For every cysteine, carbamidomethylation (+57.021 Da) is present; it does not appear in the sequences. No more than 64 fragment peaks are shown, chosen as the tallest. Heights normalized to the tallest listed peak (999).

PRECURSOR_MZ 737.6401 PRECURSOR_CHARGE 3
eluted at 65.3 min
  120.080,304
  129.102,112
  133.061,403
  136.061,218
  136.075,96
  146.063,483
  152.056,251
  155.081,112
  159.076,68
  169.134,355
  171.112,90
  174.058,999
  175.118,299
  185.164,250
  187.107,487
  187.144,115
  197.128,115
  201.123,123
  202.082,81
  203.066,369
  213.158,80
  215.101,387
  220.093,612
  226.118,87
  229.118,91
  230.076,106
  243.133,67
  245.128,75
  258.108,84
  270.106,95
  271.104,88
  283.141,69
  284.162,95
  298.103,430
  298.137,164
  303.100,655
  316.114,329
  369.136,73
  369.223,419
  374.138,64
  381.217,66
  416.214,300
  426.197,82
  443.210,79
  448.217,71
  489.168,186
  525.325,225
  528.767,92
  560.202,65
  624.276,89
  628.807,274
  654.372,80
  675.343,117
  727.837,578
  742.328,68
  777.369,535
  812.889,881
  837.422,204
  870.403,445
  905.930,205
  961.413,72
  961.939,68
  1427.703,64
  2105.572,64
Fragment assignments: y1 +R (175.12), y3 +PP (369.22), y4 +R (525.33), y5 +E (654.37), y9(2+) (528.77), y11(2+) +AE (628.81), b1 +[Acetyl]-M (174.06), b2 +E (303.10), b3 +A (374.14), b4 +D (489.17), b5 +A (560.20), y7-NH3 (837.42), y13-H3PO4(2+) (727.84), y14-H3PO4(2+) (777.37), y15-H3PO4(2+) (812.89), y16-H3PO4(2+) (870.40), y17-H3PO4(2+) (905.93), a1 (146.06), int AV (171.11), int ADA (258.11), int EAD-H2O (298.10), int EAD (316.11)
Best candidate: [Acetyl]-MEADAVS[Phospho]EAEAMAEERPPR
Confidence: firm
Also possible: none
Elemental formula: C86H140N25O37PS2
Monoisotopic mass: 2209.9021 Da
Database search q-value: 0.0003
Protein: DENN domain containing 4B (Dennd4b, A0A0R4J172)
Position in protein: 1-19
Species: Mus musculus
Observed mass: 2209.898 Da

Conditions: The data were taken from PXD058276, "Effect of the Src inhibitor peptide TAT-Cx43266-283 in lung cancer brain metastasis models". Source organism: Mus musculus. Sample details: extract: phosphopeptides (titanium dioxide enrichment). Cleaved with trypsin. Acquired on Q Exactive.